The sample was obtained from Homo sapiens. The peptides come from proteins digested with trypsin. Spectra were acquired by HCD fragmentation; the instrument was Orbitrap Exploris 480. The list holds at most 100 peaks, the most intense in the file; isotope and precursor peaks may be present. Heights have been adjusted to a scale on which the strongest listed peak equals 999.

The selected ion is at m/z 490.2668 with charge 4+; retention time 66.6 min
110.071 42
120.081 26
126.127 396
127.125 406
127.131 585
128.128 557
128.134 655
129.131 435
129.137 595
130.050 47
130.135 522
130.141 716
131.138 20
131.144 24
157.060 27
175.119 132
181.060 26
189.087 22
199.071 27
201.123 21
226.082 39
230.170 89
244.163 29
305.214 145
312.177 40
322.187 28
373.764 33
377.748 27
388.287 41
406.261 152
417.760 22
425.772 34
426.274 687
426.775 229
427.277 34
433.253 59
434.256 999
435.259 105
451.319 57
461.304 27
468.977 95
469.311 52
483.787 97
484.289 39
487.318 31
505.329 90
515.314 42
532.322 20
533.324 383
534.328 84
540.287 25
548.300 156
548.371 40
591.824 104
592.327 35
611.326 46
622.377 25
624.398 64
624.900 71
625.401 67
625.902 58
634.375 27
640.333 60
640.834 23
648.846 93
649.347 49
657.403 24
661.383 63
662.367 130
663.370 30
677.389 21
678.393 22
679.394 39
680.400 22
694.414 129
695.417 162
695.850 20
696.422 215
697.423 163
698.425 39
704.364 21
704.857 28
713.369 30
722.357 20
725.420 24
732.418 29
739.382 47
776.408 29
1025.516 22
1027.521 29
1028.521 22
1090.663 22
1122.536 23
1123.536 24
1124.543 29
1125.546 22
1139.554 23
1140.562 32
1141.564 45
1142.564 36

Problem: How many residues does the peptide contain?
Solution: Residue count: 11.

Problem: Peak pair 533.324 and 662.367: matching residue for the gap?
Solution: The distance between the peaks is 129.043, which fits the residue mass of glutamate (E), 129.043.

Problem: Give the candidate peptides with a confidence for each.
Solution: (+304.21)-EVENSEDPK(+304.21)FR 99%

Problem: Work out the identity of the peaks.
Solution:
434.256 → b_1
130.141 → reporter
426.274 → y_4++
128.134 → reporter
129.137 → reporter
127.131 → reporter
128.128 → reporter
130.135 → reporter
129.131 → reporter
127.125 → reporter
126.127 → reporter
533.324 → b_2
426.775 → y_4++ iso1
406.261 → a_1
305.214 → tag ion
175.119 → y_1
662.367 → b_3
435.259 → b_1 iso1
591.824 → y_7++
483.787 → y_5++
648.846 → y_8++
505.329 → a_2
534.328 → b_2 iso1
640.333 → y_8-NH3++
649.347 → y_8++ iso1
515.314 → b_2-H2O
484.289 → y_5++ iso1
592.327 → y_7++ iso1
427.277 → y_4++ iso2
663.370 → b_3 iso1
713.369 → y_9++
776.408 → b_4
322.187 → y_2
704.857 → y_9-NH3++
377.748 → y_3++
634.375 → a_3
120.081 → immonium F
131.144 → reporter
640.834 → y_8-NH3++ iso1
417.760 → y_4-NH3++
704.364 → y_9-H2O++
131.138 → reporter
Another precursor seems to contribute: (+304.21)-ENLAQAVEHR [z=3] - y_2 312.177, y_4 540.287, b_2 548.300, y_5 611.326, b_3 661.383, b_4 732.418, y_6 739.382